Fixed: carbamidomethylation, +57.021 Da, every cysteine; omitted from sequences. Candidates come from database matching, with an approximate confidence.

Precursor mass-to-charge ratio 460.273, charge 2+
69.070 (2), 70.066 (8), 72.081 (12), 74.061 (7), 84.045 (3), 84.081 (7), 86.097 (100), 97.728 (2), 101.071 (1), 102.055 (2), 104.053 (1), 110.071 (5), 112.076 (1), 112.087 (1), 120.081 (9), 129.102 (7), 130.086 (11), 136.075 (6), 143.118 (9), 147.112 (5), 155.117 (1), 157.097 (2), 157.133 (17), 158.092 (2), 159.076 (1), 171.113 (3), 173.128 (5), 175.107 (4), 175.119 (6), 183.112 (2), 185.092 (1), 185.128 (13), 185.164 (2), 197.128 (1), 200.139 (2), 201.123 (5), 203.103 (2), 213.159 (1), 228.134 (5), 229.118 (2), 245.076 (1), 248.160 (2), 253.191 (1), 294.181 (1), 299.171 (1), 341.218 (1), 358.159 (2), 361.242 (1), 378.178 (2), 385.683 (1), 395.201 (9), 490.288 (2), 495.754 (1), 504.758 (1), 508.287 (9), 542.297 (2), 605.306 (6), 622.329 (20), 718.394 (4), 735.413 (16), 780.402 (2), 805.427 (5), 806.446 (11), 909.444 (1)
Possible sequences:
1. LAINLGYR | 0.99
Modifications: none; Molecular formula: C42H70N12O11; Theoretical neutral mass: 918.5287 Da; Share of listed intensity explained: 63%; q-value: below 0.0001; Species: Mus musculus; Measured neutral mass: 918.531 Da
Fragment annotation: 86.097 immonium L/I; 112.087 immonium R-NH3; 136.075 immonium Y; 143.118 int. LG-CO; 157.133 a2; 158.092 y1-NH3; 171.113 int. LG; 175.119 y1; 185.128 b2; 200.139 int. IN-CO; 228.134 int. IN; 299.171 int. AIN; 341.218 int. INL; 378.178 y3-NH3; 395.201 y3; 508.287 y4; 605.306 y5-NH3; 622.329 y5; 735.413 y6; 806.446 y7

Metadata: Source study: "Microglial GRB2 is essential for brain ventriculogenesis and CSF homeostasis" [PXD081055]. Sample species: Mus musculus. Sample details: material: whole brain; genotype: microglia-specific Grb2 knockout (Cx3cr1-Cre Grb2 fl/fl); health: hydrocephalus. The proteins had been digested by trypsin. The instrument in this experiment was Q Exactive Plus; ions were fragmented by HCD.